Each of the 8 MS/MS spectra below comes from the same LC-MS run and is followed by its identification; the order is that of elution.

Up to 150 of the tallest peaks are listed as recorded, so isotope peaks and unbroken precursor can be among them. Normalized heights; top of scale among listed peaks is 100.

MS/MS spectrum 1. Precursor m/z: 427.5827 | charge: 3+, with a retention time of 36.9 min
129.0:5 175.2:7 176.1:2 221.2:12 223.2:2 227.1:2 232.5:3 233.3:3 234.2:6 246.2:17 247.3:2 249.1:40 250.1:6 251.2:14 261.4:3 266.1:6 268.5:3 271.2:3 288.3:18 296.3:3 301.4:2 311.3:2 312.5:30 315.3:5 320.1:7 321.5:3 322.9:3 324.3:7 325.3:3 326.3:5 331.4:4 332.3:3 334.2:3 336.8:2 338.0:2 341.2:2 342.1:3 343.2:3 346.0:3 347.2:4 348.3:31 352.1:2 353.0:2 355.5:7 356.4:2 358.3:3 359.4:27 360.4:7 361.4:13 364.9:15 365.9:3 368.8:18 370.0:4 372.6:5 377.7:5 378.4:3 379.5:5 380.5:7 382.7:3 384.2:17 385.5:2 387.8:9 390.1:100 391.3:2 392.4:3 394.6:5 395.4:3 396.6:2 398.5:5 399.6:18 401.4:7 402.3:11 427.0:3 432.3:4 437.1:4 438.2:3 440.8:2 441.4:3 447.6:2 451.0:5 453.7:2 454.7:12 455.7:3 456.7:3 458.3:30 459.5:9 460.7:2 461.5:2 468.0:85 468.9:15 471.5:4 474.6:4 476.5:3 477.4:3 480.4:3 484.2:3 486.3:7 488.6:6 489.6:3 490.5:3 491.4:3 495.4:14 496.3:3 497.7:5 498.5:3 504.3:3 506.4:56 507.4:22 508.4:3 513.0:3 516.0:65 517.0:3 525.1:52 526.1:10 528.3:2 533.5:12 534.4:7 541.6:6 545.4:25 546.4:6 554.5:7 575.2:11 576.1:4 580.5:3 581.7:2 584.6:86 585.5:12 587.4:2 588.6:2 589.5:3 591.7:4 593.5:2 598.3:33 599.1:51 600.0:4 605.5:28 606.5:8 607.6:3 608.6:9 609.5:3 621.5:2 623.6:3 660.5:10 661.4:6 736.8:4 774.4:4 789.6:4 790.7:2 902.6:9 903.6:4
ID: IHKLEDSGIIR
Confidence in the match: very strong, 99%
Modifications: none; Formula: C56H97N17O17
Ions assigned:
175.2 y1
288.3 y2
401.4 y3
458.3 y4
545.4 y5
660.5 y6
902.6 y8
516.0 y9²⁺
584.6 y10²⁺
390.1 y10³⁺
251.2 b2
621.5 b5
368.8 b6²⁺
361.4 b3-H2O
384.2 y3-NH3 or y10-H2O³⁺
459.5 y4 M+1
546.4 y5 M+1
903.6 y8 M+1

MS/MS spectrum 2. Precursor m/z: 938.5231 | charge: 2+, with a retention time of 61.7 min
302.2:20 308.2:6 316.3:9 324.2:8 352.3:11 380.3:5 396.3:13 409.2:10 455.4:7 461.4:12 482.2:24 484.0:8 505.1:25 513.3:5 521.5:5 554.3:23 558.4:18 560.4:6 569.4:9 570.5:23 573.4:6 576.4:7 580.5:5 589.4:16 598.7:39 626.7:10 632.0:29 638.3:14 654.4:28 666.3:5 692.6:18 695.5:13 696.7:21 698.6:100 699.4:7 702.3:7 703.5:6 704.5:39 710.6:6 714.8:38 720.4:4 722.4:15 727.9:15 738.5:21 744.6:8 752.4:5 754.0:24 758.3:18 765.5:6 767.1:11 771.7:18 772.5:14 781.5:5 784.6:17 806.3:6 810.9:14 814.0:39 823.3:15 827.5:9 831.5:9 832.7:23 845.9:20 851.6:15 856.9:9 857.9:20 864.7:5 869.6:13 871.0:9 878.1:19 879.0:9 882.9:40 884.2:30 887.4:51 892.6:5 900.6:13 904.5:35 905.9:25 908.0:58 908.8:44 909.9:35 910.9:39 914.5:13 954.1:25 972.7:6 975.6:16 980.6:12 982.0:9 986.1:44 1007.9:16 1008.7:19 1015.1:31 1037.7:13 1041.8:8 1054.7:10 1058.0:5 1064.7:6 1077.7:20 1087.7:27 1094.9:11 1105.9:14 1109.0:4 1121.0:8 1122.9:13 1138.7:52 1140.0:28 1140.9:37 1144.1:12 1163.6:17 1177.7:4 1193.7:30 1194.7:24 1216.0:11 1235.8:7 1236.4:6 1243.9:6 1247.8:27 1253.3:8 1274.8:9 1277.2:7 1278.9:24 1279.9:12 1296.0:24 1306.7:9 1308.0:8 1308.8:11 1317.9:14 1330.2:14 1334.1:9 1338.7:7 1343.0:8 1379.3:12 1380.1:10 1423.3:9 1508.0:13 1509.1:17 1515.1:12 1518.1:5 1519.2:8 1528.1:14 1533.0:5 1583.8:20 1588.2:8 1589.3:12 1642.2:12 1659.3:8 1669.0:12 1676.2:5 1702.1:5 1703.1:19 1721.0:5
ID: TLHETRPTAVSLPNALR
Confidence in the match: strong, 90%
Modifications: none; Formula: C81H138N26O25; From protein: Ribose 1,5-bisphosphate isomerase (HVO_0966, D4GV73); Residues: 60-76
Ions assigned:
570.5 y5
869.6 y8
1041.8 y10
521.5 y10²⁺
1138.7 y11
698.6 y13²⁺
831.5 y15²⁺
352.3 b3
738.5 b6
1193.7 b11
1306.7 b12
1702.1 b16
455.4 y4-H2O
666.3 y6-NH3
752.4 y7-H2O
720.4 b6-H2O
324.2 a3
554.3 a5
851.6 y8-H2O or b16²⁺
1194.7 b11 M+1

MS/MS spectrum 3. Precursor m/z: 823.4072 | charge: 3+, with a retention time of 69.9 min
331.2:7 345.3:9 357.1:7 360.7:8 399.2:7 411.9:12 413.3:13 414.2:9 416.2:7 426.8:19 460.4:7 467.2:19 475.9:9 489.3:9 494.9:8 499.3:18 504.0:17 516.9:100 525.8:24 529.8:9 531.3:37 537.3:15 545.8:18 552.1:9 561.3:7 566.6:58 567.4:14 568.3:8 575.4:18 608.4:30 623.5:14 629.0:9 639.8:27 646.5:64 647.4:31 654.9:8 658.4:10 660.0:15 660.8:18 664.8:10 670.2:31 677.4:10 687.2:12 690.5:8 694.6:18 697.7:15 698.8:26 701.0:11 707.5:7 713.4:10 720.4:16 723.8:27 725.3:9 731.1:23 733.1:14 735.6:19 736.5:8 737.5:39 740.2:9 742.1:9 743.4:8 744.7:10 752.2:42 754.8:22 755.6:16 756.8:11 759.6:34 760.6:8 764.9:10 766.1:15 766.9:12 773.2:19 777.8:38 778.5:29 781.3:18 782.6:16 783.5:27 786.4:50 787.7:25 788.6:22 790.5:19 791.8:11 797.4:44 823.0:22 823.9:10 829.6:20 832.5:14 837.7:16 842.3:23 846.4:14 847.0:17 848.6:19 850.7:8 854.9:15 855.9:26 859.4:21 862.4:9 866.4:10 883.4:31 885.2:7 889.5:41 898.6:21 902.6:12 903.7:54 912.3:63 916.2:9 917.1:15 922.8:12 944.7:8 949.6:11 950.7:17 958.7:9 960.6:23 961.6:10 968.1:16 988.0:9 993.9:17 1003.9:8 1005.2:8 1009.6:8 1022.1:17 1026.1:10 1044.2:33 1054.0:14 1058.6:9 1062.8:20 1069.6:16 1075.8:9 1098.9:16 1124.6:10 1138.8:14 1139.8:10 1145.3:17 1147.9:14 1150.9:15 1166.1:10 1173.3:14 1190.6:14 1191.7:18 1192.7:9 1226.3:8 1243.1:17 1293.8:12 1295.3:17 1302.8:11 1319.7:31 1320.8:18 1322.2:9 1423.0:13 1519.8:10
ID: RQHDTVIVTVEDDGSGIDADAVR
Confidence in the match: very strong, 99%
Modifications: none; Formula: C101H166N32O40
Ions assigned:
345.3 y3
460.4 y4
531.3 y5
646.5 y6
759.6 y7
903.7 y9
960.6 y10
1190.6 y12
1319.7 y13
1519.8 y15
916.2 y18²⁺
537.3 b4
737.5 b6
850.7 b7
949.6 b8
697.7 b12²⁺
783.5 b14²⁺
912.3 b17²⁺
1062.8 b20²⁺
720.4 b6-NH3
832.5 b7-H2O
1147.9 b22²⁺ or y22-H2O²⁺
647.4 y6 M+1
961.6 y10 M+1
1320.8 y13 M+1

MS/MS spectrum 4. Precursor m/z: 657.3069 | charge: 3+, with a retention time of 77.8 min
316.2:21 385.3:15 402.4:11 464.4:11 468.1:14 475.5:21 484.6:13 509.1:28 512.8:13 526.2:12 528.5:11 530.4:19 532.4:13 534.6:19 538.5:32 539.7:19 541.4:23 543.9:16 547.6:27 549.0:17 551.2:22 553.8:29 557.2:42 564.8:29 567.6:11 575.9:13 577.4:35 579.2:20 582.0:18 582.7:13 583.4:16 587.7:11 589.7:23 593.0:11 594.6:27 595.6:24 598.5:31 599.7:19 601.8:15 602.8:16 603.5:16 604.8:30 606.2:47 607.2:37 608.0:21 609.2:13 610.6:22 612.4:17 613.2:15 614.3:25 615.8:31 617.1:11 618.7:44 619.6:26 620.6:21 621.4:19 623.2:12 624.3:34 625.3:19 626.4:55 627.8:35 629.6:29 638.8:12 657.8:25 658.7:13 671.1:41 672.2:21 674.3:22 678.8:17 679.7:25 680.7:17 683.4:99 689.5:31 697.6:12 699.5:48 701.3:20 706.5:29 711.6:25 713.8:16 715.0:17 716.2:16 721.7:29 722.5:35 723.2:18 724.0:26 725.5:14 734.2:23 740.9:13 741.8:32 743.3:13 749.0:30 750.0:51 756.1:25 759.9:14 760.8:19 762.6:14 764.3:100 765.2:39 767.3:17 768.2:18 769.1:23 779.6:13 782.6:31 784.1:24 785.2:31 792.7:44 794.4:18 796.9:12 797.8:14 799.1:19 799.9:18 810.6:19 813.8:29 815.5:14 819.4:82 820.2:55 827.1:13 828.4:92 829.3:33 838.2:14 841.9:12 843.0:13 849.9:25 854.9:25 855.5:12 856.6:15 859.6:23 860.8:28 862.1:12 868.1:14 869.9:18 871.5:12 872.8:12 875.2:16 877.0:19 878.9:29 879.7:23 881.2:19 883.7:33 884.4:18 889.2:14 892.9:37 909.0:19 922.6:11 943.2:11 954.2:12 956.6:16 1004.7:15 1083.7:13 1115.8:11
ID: WEQGEEVPHVVNFEDR
Confidence in the match: strong, 85%
Not ruled out: something unlisted - very weak, 15%
Modifications: none; Formula: C87H124N24O29
Ions assigned:
557.2 y9²⁺
606.2 y10²⁺
671.1 y11²⁺
764.3 y13²⁺
828.4 y14²⁺
892.9 y15²⁺
316.2 b2

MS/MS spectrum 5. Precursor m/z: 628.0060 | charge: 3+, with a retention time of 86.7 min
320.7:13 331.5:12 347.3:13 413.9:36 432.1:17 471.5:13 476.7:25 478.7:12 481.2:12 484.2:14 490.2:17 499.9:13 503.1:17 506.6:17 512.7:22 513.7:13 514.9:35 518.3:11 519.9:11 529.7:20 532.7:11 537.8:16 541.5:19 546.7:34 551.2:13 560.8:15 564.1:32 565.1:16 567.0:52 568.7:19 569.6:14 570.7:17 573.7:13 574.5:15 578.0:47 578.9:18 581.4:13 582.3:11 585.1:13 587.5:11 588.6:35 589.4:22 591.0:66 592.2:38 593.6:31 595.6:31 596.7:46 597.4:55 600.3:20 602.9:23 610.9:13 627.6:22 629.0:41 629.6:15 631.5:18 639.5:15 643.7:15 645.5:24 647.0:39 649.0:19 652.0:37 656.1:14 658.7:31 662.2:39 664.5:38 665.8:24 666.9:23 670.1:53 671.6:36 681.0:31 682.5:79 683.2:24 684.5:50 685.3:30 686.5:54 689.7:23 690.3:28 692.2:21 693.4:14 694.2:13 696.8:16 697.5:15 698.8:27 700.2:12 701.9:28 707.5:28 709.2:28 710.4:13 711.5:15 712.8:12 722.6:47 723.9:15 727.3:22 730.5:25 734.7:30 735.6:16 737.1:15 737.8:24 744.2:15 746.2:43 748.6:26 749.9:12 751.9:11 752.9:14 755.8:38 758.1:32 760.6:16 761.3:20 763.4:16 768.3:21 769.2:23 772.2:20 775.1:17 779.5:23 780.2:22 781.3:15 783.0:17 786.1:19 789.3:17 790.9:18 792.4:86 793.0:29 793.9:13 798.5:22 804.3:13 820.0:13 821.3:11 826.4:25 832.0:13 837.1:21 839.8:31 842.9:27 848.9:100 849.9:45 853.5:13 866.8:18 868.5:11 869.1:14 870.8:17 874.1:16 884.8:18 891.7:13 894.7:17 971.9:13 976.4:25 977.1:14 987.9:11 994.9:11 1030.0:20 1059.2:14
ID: ADLDTLVVNDGEPIVRR
Confidence in the match: strong, 90%
Modifications: none; Formula: C80H136N24O28
Ions assigned:
826.4 y7
578.0 y10²⁺
792.4 y14²⁺
848.9 y15²⁺
471.5 y8²⁺ or b9²⁺

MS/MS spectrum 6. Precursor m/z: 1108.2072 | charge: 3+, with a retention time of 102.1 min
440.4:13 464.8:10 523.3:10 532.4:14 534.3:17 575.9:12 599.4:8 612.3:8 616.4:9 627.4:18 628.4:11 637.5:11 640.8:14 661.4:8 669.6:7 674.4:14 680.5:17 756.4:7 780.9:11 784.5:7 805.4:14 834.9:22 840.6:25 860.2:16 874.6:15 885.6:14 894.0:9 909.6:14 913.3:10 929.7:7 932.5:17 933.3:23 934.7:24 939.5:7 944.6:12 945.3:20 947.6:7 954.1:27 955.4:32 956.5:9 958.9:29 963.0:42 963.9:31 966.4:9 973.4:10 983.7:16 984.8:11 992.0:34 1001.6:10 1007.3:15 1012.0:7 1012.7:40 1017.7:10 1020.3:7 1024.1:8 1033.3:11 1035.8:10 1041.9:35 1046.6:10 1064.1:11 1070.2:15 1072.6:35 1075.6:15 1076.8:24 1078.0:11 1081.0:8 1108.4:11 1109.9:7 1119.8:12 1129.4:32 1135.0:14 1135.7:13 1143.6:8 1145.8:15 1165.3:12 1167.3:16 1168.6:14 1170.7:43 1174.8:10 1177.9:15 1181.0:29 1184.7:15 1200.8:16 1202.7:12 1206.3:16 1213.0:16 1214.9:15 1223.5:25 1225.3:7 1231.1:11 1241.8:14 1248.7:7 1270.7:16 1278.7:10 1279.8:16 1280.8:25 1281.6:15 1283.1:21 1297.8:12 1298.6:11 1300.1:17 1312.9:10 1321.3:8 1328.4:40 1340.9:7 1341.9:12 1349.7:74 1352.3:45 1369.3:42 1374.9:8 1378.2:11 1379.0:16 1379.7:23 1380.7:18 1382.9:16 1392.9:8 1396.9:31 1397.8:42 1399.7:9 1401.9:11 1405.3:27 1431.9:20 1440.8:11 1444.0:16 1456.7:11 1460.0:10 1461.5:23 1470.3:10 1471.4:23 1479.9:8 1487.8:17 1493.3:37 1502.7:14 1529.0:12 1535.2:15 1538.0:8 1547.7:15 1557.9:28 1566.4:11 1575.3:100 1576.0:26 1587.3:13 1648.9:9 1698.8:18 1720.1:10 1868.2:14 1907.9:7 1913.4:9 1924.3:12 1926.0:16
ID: NGVILATGGLGQVYDHTTNAVANTGDGVAM[Oxidation]AYR
Confidence in the match: strong, 90%
Modifications: oxidation on M30; Formula: C141H224N42O49S
Ions assigned:
627.4 y5
955.4 y9
1170.7 y11
1241.8 y12
1340.9 y13
933.3 y18²⁺
1378.2 y27²⁺
1470.3 y29²⁺
669.6 b7
992.0 b20²⁺
1041.9 b21²⁺
1184.7 b24²⁺
1493.3 b31²⁺
1369.3 y27-H2O²⁺
947.6 b19-H2O²⁺
1270.7 y24²⁺ or b26²⁺

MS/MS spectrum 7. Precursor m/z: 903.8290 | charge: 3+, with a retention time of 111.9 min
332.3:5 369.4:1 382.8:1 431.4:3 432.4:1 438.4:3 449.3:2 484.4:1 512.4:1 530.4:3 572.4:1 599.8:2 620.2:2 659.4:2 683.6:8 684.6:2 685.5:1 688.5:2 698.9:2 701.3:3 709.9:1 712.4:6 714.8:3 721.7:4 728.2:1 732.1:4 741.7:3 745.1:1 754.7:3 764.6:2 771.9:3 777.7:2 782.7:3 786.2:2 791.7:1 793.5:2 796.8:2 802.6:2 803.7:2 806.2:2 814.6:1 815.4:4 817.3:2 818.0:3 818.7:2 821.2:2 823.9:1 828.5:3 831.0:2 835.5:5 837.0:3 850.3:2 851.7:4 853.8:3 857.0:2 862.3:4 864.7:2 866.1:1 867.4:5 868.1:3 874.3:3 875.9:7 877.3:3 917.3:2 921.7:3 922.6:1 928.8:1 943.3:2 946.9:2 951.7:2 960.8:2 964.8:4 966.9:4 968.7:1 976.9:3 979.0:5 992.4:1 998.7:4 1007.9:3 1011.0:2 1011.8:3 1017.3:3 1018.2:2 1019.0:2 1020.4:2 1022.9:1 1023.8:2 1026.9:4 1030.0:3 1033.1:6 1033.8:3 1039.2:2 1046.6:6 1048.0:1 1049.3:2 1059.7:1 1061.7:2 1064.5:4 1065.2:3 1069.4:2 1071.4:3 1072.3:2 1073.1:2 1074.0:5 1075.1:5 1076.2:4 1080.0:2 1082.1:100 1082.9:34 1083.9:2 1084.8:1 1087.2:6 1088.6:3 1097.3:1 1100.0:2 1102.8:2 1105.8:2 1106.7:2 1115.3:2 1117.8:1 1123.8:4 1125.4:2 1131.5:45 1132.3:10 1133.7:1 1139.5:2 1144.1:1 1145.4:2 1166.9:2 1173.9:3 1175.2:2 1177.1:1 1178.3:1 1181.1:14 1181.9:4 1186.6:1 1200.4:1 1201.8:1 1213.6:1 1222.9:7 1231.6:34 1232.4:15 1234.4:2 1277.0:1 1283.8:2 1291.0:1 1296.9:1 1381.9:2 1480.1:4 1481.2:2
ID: TM[Oxidation]TVVPLSLFAASHVKNDVPLAVQR
Confidence in the match: very strong, 99%
Modifications: oxidation on M2; Formula: C121H201N33O35S
Ions assigned:
732.1 y13²⁺
1033.1 y19²⁺
1082.1 y20²⁺
1131.5 y21²⁺
1181.1 y22²⁺
1231.6 y23²⁺

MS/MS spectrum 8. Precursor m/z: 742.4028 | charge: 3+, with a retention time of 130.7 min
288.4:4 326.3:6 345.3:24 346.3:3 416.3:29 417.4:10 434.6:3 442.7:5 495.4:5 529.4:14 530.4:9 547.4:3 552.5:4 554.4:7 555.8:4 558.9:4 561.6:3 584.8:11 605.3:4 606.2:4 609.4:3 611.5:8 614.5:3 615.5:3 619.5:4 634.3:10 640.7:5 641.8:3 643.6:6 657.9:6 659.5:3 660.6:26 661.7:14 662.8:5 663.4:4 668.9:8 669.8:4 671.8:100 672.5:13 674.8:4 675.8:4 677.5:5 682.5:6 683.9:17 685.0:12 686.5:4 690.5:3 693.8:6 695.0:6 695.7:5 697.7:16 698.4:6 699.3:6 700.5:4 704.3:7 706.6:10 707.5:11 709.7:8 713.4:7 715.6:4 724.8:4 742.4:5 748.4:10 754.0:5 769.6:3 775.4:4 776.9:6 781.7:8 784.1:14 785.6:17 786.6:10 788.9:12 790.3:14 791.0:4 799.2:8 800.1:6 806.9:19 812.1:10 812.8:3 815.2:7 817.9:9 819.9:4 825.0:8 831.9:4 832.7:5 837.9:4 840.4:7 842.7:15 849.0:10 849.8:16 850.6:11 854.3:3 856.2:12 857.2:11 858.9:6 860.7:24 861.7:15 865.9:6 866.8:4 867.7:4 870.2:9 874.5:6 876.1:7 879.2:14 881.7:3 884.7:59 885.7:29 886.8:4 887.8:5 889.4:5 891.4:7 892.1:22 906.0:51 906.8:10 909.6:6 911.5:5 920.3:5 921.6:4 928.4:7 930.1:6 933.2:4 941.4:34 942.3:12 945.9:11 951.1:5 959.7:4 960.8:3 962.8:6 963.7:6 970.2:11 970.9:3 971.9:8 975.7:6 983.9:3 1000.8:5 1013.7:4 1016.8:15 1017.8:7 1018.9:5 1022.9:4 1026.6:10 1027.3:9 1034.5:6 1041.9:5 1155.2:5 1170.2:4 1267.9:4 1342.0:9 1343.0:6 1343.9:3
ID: ERITDAVVPVEGVEAMLAGLR
Confidence in the match: very strong, 99%
Modifications: none; Formula: C96H165N27O31S
Ions assigned:
288.4 y2
345.3 y3
416.3 y4
529.4 y5
660.6 y6
860.7 y8
959.7 y9
1016.8 y10
1342.0 y13
671.8 y13²⁺
686.5 b6
785.6 b7
884.7 b8
634.3 b12²⁺
683.9 b13²⁺
849.0 b16²⁺
941.4 b18²⁺
842.7 y8-H2O
417.4 y4 M+1
661.7 y6 M+1
786.6 b7 M+1
861.7 y8 M+1
885.7 b8 M+1
1017.8 y10 M+1
1343.0 y13 M+1

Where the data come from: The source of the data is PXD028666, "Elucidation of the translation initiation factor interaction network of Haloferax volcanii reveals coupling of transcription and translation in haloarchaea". Sample: Haloferax volcanii. Sample details: material: cytoplasmic extract, nickel affinity eluate; extract: His6-tag co-affinity isolation, tryptic digest. Digested with trypsin. How were the spectra acquired? On LTQ Orbitrap Velos, using CID. Fragment masses are of low resolution, good to about 0.5 m/z.